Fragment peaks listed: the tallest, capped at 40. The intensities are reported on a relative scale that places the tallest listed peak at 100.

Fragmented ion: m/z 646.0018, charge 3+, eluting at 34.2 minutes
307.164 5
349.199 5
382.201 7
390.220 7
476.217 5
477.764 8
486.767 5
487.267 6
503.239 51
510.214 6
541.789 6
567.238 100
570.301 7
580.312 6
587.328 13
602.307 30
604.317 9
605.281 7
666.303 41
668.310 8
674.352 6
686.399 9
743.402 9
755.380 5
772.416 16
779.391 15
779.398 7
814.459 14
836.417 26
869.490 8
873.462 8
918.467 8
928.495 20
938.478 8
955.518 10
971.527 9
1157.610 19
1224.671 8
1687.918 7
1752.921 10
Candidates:
#1 ANPPHVGVVGATGLVGGMM(+15.99)R 45%
#2 ANPPHVGVVGATGLVGGM(+15.99)MR 45%
Too few site-determining ions to place the modification firmly.
Protein's organism: Caulobacter vibrioides
Measured neutral mass: 1934.984 Da
Explained peaks (first sequence):
503.24 y5-CH4SO
510.21 y4
541.79 b12-H2O++
567.24 y5
570.30 b13-H2O++
587.33 int(PPHVGV)
602.31 y6-CH4SO
666.30 y6
755.38 b8-NH3
772.42 b8
779.39 y7
836.42 y8
873.46 y9-CH4SO
928.50 b10
1157.61 b13

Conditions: The sample was sourced from Caulobacter vibrioides NA1000. Sample conditions: strain: NA1000; material: whole cells. Enzyme: trypsin. What were the spectra measured on? timsTOF Pro.